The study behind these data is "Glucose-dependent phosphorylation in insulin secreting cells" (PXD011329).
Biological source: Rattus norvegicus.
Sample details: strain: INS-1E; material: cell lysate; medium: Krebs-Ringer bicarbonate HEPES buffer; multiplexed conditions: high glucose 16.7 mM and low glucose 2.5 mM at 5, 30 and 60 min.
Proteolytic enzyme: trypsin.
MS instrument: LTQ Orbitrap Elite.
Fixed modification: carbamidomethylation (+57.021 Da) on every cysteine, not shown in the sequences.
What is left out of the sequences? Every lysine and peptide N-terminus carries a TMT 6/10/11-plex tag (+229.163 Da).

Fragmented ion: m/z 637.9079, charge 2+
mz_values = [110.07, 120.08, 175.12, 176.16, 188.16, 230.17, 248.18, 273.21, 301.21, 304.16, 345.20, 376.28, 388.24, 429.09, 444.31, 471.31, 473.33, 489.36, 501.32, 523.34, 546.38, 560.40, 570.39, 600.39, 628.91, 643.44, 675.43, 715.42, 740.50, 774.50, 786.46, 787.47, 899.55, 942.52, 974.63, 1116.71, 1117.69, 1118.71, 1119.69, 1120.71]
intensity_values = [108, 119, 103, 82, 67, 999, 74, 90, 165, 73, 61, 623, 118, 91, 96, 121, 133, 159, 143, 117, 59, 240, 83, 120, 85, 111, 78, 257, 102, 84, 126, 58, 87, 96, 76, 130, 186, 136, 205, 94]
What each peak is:
y1	376.28
y2	489.36
y3	560.40
y4	675.43
b1	301.21
b2	388.24
b3	501.32
b4	600.39
b5	715.42
b6	786.46
a1	273.21
a3	473.33
p-H2O++	628.91
intact tag	230.17
Interpretation: ASLVDAIK
How sure: confident
Alternatives: none
Modifications: only the fixed ones
Formula: C52[13C]8H105N11[15N]2O16
Theoretical neutral mass: 1273.8011 Da
Error: +0.1 ppm
Share of listed intensity explained: 56%
Backbone bonds with an ion: 7 of 7
Protein match: Calmodulin-lysine N-methyltransferase (Camkmt, B0K012)
Protein positions: 241-248
Species: Rattus norvegicus
Observed mass: 1273.801 Da